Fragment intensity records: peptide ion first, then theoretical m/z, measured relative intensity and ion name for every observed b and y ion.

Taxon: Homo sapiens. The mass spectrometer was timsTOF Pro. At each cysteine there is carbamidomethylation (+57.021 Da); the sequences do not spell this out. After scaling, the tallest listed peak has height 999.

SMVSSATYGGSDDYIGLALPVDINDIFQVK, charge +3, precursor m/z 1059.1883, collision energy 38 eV
318.148	264	b3
492.212	197	b5
521.308	174	y4
563.249	257	b6
634.392	90	y5
644.351	999	y11^2+
664.297	284	b7
700.893	167	y12^2+
736.411	160	y13^2+
749.419	120	y6
821.464	297	y15^2+
827.360	257	b8
863.462	220	y7
878.006	227	y16^2+
884.382	174	b9
941.403	257	b10
976.546	134	y8
1028.435	187	b11
1091.573	334	y9
1146.592	104	y21^2+
1190.642	90	y10
1287.694	414	y11
1534.637	117	b15
1591.658	164	b16

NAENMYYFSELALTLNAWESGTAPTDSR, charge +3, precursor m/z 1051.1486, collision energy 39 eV
429.173	179	b4
478.226	296	y4
560.213	313	b5
575.278	999	y5
603.773	459	y11^2+
646.315	203	y6
723.277	455	b6
747.363	215	y7
803.379	219	y15^2+
804.385	244	y8
886.340	313	b7
891.417	93	y9
895.439	512	y17^2+
1020.459	341	y10
1133.553	309	y21^2+
1206.539	195	y11
1249.483	134	b10
1277.576	211	y12
1391.619	81	y13
1433.604	183	b12
1546.688	187	b13

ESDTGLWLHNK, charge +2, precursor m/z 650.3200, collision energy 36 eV
398.215	486	y3
433.157	598	b4
490.178	532	b5
511.299	486	y4
603.262	514	b6
697.378	551	y5
810.462	476	y6
867.484	467	y7
968.531	999	y8

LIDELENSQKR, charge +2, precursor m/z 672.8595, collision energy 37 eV
342.202	583	b3
518.305	275	y4
761.390	999	y6
827.415	641	b7
874.474	391	y7
1003.517	266	y8
1118.544	666	y9
1231.628	366	y10

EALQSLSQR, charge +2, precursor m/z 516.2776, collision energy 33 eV
201.087	925	b2
390.210	916	y3
590.326	980	y5
718.384	426	y6
902.505	999	y8

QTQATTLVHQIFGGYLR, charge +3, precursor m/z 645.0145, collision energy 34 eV
288.203	515	y2
451.266	538	y3
490.762	784	b9^2+
508.288	377	y4
545.793	907	y9^2+
565.309	484	y5
595.327	999	y10^2+
651.870	899	y11^2+
702.393	538	y12^2+
712.378	307	y6
713.378	730	b13^2+
752.917	622	y13^2+
788.436	799	y14^2+
825.462	315	y7
843.457	377	b8
852.465	768	y15^2+
902.989	692	y16^2+
953.520	430	y8
1090.579	484	y9
1189.648	277	y10

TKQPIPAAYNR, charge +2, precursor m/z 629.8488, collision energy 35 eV
358.208	742	b3
455.261	330	b4
568.345	147	b5
594.299	154	y5
691.352	698	y6
901.489	999	y8
1029.548	661	y9

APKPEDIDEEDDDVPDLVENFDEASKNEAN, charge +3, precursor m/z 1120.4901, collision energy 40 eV
575.278	685	y5
662.310	735	y6
733.348	627	y7
784.834	999	b14^2+
862.390	637	y8
977.417	588	y9
995.468	460	b9
996.950	666	b18^2+
1061.471	783	b19^2+
1118.480	264	y20^2+
1124.511	215	b10
1367.571	529	y12
1393.096	735	b25^2+
1568.660	568	b14

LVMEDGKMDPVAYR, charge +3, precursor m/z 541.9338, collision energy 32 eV
338.182	570	y2
409.219	398	y3
576.279	999	y10^2+
605.341	760	y5
640.801	693	y11^2+
706.321	668	y12^2+
720.367	245	y6
755.855	539	y13^2+
851.408	343	y7
979.503	515	y8
1036.524	221	y9
1151.551	638	y10
1280.594	300	y11